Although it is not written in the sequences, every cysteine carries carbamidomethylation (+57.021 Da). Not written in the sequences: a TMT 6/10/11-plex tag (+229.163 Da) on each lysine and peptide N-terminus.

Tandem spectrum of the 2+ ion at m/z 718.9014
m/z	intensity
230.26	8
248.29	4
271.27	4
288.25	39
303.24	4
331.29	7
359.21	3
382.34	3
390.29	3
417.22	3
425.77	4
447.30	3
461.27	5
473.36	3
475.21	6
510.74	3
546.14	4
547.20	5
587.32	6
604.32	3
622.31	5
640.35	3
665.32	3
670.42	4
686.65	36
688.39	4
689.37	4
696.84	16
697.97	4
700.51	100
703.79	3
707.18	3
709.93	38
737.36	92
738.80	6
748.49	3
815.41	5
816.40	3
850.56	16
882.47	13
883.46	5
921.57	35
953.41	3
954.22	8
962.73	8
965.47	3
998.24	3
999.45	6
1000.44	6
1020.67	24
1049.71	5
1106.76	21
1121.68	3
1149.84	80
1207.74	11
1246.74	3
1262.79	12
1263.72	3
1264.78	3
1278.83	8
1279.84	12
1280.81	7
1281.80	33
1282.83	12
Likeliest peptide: TGSFDLAVELR
Conf.: 0.99
Theoretical neutral mass: 1435.7874 Da | Matched intensity: 63% | Backbone bonds with an ion: 10 of 10 | From protein: Uncharacterized protein (PAPYR_5081, A0ABQ8UQP4) | Position in protein: 130-140
Peak identities: 271.27: y2-NH3, 288.25: y2, 303.24: a1, 331.29: b1, 417.22: y3, 447.30: a3, 622.31: b4, 700.51: y6, 709.93: parent-H2O++, 737.36: b5, 850.56: b6, 921.57: b7, 962.73: y8, 1020.67: b8, 1049.71: y9, 1106.76: y10, 1121.68: a9, 1149.84: b9, 1262.79: b10, 1263.72: b10 isotope

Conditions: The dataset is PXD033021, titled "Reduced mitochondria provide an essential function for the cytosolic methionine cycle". The biological material was derived from Paratrimastix pyriformis. Conditions of this sample: material: cells; tmt channels: differential centrifugation subcellular fractions (LOPIT). The enzyme used for digestion was trypsin. Recorded with CID fragmentation (instrument: Orbitrap Fusion). The fragment scans are low resolution (about ±0.5 m/z).